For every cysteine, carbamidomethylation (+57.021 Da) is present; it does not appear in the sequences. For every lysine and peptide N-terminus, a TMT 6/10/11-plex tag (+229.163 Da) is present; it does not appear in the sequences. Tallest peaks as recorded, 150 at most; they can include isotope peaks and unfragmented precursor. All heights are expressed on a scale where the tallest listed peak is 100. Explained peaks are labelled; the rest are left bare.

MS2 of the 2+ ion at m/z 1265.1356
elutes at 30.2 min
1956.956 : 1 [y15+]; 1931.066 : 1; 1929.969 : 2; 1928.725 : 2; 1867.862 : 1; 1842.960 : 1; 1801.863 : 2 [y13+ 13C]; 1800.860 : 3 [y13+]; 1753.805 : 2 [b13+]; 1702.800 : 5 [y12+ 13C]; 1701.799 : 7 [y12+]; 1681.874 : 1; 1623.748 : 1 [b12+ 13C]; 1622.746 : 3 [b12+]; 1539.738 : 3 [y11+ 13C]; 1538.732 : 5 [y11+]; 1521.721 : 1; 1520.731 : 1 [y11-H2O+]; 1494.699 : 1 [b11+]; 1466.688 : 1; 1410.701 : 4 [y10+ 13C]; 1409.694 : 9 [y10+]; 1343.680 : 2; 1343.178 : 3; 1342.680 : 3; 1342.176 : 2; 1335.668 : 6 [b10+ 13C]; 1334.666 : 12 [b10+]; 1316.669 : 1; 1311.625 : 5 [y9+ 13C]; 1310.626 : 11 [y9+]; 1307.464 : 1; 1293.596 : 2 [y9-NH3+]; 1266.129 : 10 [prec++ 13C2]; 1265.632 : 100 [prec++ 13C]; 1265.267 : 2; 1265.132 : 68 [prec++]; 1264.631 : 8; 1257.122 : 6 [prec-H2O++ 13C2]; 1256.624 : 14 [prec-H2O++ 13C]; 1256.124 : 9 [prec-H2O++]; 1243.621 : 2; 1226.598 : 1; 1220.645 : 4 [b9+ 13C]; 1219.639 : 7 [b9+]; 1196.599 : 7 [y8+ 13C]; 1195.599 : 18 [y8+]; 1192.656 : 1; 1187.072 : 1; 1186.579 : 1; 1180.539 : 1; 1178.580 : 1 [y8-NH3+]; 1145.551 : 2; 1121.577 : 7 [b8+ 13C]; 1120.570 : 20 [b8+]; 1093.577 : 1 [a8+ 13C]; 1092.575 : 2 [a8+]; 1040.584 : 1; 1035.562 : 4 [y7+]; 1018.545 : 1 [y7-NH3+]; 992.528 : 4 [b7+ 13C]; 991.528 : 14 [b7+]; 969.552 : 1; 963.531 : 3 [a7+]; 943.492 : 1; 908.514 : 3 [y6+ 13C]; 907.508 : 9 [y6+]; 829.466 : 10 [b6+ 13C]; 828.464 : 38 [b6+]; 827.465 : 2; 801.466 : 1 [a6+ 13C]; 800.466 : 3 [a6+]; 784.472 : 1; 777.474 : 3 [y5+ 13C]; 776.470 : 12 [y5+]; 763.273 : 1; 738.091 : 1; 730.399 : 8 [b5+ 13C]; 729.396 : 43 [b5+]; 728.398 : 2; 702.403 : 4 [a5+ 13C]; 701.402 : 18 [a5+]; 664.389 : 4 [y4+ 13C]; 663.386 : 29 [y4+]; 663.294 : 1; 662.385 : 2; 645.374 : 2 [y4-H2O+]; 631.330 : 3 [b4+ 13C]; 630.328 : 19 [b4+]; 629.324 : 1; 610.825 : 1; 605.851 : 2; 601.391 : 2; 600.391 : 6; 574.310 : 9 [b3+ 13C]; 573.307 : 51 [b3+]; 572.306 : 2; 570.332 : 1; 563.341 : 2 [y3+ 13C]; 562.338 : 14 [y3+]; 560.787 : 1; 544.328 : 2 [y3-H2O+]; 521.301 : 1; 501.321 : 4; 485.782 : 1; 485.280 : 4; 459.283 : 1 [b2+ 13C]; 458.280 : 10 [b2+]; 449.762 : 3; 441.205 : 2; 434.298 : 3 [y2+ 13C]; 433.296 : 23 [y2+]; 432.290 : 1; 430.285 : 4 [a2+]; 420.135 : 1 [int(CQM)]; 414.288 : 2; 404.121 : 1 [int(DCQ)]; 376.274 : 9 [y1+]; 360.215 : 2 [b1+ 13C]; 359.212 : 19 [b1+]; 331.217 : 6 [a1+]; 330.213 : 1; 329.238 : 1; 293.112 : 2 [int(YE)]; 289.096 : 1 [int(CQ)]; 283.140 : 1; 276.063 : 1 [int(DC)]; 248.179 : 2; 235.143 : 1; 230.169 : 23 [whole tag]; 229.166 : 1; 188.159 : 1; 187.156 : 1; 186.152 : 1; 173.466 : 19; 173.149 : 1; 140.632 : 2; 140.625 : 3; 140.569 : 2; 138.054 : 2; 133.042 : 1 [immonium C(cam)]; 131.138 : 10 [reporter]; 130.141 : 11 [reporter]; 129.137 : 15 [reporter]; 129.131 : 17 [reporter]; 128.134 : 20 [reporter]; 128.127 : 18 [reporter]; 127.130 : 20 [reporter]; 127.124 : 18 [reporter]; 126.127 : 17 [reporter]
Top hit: EVDGVVYEVDCQMITEGK (confidence 99%)
Modified residues: only the fixed ones
Elemental formula: C103[13C]8H179N23[15N]2O37S2
Calculated mass: 2528.2544 Da
Mass error: +0.9 ppm
Explained intensity: 88%
Source protein: Translationally-controlled tumor protein homolog (CTHT_0070020, G0SHH3)
Residues: 22-39
Measured neutral mass: 2528.257 Da

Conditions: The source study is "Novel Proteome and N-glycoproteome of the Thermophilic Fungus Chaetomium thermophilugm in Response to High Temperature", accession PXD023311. The sample was sourced from Thermochaetoides thermophila. Sample conditions: strain: CGMCC 3.17990; material: mycelium; medium: CCM medium; time: 3 days growth; temperature: 30, 50 and 55 °C mixed in one TMT set; fraction: 6. Protease: trypsin. Recorded with HCD fragmentation (instrument: Q Exactive Plus).